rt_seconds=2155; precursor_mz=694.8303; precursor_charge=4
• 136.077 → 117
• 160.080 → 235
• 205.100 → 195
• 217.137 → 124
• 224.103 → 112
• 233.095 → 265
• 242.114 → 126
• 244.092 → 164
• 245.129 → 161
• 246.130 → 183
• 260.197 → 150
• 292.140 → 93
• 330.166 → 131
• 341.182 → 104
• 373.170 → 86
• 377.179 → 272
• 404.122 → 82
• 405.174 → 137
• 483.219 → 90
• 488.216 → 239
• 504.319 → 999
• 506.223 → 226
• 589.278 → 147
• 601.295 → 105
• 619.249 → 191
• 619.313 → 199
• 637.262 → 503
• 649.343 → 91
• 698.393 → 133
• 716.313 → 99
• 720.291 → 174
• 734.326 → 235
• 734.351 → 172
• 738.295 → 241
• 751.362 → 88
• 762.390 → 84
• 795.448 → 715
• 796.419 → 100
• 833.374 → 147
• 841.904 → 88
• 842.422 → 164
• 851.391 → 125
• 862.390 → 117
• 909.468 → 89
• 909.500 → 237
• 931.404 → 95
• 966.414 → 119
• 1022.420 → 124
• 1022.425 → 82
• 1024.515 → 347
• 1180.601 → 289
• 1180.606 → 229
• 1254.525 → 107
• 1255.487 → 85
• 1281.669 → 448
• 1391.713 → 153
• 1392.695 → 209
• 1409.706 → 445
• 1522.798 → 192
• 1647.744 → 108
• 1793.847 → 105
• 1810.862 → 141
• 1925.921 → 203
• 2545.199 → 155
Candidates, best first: {"MTPSGYTLDQC[Carbamidomethyl]IQTGVDNPGHPFIK": "firm"}
Modifications: carbamidomethylation on C11
Chemical formula: C121H186N32O39S2
Calculated monoisotopic mass: 2775.2996 Da
Backbone bonds with an ion: 15 of 24
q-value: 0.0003
Protein: Creatine kinase S-type, mitochondrial (Ckmt2, Q6P8J7)
Protein positions: 80-104
Residues the ladder does not order: M1-T2, P3-Y6, T7-L8, G15-V16, G20-H21, P22-F23, I24-K25
Fragment ions: imm(Y) 136.077; a_2 205.100; internal PSG-H2O 224.103; b_2 233.095; internal PSG 242.114; internal DQ 244.092; internal PF 245.129; y_2 260.197; internal PGH 292.140; internal TLD 330.166; internal TGVD 373.170; internal DQC[Carbamidomethyl] 404.122; internal PSGY 405.174; y_4 504.319; internal PSGYT 506.223; b_6-H2O 619.249; b_6 637.262; internal PGHPFI 649.343; y_6 698.393; b_7-H2O 720.291; y_7 795.448; b_8-H2O 833.374; y_15(2+) 841.904; b_8 851.391; y_8 909.500; b_9 966.414; y_9 1024.515; y_11 1180.606; b_11 1254.525; y_12 1281.669; y_13-H2O 1391.713; y_13-NH3 1392.695; y_13 1409.706; y_14 1522.798; y_16-NH3 1793.847; y_16 1810.862; y_17 1925.921

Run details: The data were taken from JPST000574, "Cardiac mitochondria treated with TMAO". organism=Mus musculus. Conditions of this sample: run type: fraction series; material: cardiac mitochondria; extract: SDS-PAGE in-gel tryptic digest. The digest was prepared with trypsin. The peptides were measured on TripleTOF 5600.